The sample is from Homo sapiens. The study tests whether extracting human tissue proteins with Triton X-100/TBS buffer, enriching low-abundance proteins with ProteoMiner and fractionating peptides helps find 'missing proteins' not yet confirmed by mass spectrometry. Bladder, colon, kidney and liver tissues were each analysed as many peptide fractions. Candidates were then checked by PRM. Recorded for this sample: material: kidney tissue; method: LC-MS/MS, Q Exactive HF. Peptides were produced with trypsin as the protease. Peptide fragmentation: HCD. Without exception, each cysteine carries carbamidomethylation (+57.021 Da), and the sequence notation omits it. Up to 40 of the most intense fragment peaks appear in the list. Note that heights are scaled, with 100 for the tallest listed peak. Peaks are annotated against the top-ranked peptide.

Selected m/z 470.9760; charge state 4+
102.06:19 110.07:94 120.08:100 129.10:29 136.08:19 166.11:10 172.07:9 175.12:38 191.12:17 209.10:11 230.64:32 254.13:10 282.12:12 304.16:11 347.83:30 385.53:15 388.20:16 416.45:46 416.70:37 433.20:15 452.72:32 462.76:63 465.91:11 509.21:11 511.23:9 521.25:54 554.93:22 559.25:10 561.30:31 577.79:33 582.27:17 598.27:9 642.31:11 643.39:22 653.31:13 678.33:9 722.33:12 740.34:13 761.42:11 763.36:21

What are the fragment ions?
175.12: y1 +R; 166.11: y2(2+) +R; 230.64: y3(2+) +E; 388.20: y5(2+) +WE; 452.72: y6(2+) +E; 521.25: y7(2+) +H; 347.83: y7(3+); 577.79: y8(2+) +L; 385.53: y8(3+); 642.31: y9(2+) +E; 763.36: y12(2+) +GNA; 554.93: y13(3+) +H; 416.45: y13(4+); 598.27: b6; 191.12: a2; 172.07: internal-GN; 209.10: internal-AH; 102.06: E immonium; 110.07: H immonium; 120.08: F immonium; 416.70: y13(4+)+i

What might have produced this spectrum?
{"FAHGNAELHEWEERR": "very high"}